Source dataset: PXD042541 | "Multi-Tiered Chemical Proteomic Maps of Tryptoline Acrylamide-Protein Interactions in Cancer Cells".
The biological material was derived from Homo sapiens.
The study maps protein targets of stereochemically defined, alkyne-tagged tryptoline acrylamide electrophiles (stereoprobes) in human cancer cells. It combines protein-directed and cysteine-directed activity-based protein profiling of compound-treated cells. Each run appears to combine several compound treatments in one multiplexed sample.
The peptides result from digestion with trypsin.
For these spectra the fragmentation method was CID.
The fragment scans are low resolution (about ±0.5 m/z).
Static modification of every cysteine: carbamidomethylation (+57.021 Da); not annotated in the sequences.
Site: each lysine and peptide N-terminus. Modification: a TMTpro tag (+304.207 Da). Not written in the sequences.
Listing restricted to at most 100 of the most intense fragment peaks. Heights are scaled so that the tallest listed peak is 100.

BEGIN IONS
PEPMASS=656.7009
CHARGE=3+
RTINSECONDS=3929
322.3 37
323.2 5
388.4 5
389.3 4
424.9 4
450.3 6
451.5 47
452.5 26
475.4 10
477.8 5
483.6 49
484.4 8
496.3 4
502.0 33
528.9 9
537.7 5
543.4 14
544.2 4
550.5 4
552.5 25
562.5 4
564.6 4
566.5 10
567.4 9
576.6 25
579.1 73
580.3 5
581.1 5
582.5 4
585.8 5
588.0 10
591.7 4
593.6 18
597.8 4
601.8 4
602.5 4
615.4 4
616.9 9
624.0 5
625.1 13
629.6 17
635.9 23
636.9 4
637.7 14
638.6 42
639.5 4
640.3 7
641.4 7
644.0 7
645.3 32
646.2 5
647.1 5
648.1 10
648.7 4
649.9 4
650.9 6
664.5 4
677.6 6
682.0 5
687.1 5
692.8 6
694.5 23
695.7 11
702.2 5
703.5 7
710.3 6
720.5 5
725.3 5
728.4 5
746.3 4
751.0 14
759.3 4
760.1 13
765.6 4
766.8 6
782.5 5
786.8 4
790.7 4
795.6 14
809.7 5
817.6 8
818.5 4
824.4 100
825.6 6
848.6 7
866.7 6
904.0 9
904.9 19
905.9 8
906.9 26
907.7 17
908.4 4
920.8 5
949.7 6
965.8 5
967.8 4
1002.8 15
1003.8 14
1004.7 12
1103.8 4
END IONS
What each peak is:
y2 +FR: 322.3
y4 +ED: 566.5
y8++: 502.0
b3++ +LKD: 483.6
b4++ +W: 576.6
b5++ +P: 625.1
b9++: 824.4
Likeliest peptide: LKDWPPGEDFR [likely]
Precursor neutral mass: 1967.081 Da